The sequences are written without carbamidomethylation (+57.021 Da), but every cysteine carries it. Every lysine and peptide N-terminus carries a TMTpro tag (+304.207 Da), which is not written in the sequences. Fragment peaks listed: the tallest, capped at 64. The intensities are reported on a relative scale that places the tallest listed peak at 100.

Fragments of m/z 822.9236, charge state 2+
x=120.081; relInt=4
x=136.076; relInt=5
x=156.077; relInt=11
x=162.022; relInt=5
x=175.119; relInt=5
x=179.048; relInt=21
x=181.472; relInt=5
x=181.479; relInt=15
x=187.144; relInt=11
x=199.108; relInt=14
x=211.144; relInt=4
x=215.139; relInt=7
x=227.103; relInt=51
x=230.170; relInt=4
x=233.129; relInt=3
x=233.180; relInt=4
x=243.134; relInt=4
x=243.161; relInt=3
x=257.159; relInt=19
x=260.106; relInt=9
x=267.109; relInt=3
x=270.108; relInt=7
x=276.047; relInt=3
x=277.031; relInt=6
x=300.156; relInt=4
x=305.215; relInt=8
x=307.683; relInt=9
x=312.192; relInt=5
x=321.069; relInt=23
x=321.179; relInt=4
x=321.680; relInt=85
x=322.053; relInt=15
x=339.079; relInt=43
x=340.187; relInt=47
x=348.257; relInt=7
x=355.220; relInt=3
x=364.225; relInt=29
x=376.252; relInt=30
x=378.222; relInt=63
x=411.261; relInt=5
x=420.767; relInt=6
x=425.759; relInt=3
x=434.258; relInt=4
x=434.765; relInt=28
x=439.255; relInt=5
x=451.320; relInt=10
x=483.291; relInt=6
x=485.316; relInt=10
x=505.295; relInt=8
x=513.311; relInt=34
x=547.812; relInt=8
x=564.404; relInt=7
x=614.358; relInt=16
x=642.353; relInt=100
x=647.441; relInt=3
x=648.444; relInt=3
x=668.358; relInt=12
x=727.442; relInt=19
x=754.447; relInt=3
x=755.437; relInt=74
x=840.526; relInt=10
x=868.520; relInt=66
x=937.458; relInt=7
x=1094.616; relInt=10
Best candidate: AHEILPELVCC (99%)
Mods: only the fixed ones; Chemical formula: C65[13C]7H118N16[15N]2O21S2; Precursor error: -0.6 ppm; Cleavages seen: 9 of 10; Cleavage: one end was not made by the enzyme; Residues the ladder does not order: L8-V9
Assigned peaks:
x=120.081; relInt=4; id=?
x=136.076; relInt=5; id=?
x=156.077; relInt=11; id=?
x=162.022; relInt=5; id=?
x=175.119; relInt=5; id=?
x=179.048; relInt=21; id=y1
x=181.472; relInt=5; id=?
x=181.479; relInt=15; id=?
x=187.144; relInt=11; id=?
x=199.108; relInt=14; id=int. PE-CO
x=211.144; relInt=4; id=int. LP
x=215.139; relInt=7; id=int. EI-CO
x=227.103; relInt=51; id=int. PE
x=230.170; relInt=4; id=?
x=233.129; relInt=3; id=?
x=233.180; relInt=4; id=?
x=243.134; relInt=4; id=int. EI
x=243.161; relInt=3; id=?
x=257.159; relInt=19; id=?
x=260.106; relInt=9; id=int. VC
x=267.109; relInt=3; id=int. HE
x=270.108; relInt=7; id=?
x=276.047; relInt=3; id=?
x=277.031; relInt=6; id=?
x=300.156; relInt=4; id=?
x=305.215; relInt=8; id=cleaved tag
x=307.683; relInt=9; id=?
x=312.192; relInt=5; id=?
x=321.069; relInt=23; id=y2-H2O
x=321.179; relInt=4; id=?
x=321.680; relInt=85; id=?
x=322.053; relInt=15; id=?
x=339.079; relInt=43; id=y2
x=340.187; relInt=47; id=int. LPE
x=348.257; relInt=7; id=a1
x=355.220; relInt=3; id=?
x=364.225; relInt=29; id=?
x=376.252; relInt=30; id=b1
x=378.222; relInt=63; id=?
x=411.261; relInt=5; id=?
x=420.767; relInt=6; id=?
x=425.759; relInt=3; id=b5-H2O 2+
x=434.258; relInt=4; id=?
x=434.765; relInt=28; id=b5 2+
x=439.255; relInt=5; id=int. PELV
x=451.320; relInt=10; id=?
x=483.291; relInt=6; id=b6 2+
x=485.316; relInt=10; id=a2
x=505.295; relInt=8; id=?
x=513.311; relInt=34; id=b2
x=547.812; relInt=8; id=b7 2+
x=564.404; relInt=7; id=?
x=614.358; relInt=16; id=a3
x=642.353; relInt=100; id=b3
x=647.441; relInt=3; id=?
x=648.444; relInt=3; id=?
x=668.358; relInt=12; id=?
x=727.442; relInt=19; id=a4
x=754.447; relInt=3; id=?
x=755.437; relInt=74; id=b4
x=840.526; relInt=10; id=a5
x=868.520; relInt=66; id=b5
x=937.458; relInt=7; id=?
x=1094.616; relInt=10; id=b7

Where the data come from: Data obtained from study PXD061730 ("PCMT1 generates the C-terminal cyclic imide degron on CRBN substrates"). Organisms in this study: Homo sapiens and Mus musculus. Sample details: run type: fraction series; material: hippocampus; tmt channels: wild type and Crbn knockout mice (4 each); fraction: 4. The enzyme used for digestion was trypsin. Instrument: Orbitrap Eclipse, HCD.